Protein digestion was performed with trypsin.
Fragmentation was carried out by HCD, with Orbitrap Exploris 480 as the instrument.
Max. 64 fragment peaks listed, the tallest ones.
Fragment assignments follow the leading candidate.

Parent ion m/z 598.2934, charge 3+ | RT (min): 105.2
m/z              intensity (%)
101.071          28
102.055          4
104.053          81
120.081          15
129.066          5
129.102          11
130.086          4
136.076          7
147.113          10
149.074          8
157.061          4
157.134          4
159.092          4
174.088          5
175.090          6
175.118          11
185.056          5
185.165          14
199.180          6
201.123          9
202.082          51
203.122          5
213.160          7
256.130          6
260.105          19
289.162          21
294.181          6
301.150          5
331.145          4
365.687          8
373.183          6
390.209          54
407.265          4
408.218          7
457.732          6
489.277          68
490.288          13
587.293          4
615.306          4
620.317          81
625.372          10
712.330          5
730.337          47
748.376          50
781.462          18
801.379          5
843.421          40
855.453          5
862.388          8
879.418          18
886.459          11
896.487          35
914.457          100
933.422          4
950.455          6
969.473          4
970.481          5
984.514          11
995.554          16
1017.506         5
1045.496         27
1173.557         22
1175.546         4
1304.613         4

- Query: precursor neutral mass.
  1791.858 Da, which is the difference m/z − 1.00728 multiplied by 3.

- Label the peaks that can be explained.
  175.118 -> y1 | 289.162 -> y3 | 390.209 -> y4 | 489.277 -> y5 | 620.317 -> y6 | 748.376 -> y7 | 879.418 -> y8 | 950.455 -> y9 | 373.183 -> b3 | 615.306 -> b5 | 730.337 -> b6 | 843.421 -> b7 | 914.457 -> b8 | 457.732 -> b8^2 | 1045.496 -> b9 | 1173.557 -> b10 | 365.687 -> y7-H2O^2 | 862.388 -> y8-NH3 | 933.422 -> y9-NH3 | 712.330 -> b6-H2O | 886.459 -> a8 | 1017.506 -> a9 | 201.123 -> internal VT | 260.105 -> internal MQ | 331.145 -> internal AMQ | 101.071 -> imm Q | 102.055 -> imm E | 104.053 -> imm M

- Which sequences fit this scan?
  SERLEDIAMQMVTGGR (prob. 99%)
Further peaks fit a co-eluting peptide: SNVDGVAFLFK, charge 2, m/z 598.82; its peaks: 147.113 -> y1 | 202.082 -> b2 | 294.181 -> y2 | 301.150 -> b3 | 407.265 -> y3 | 625.372 -> y5 | 781.462 -> y7 | 896.487 -> y8 | 995.554 -> y9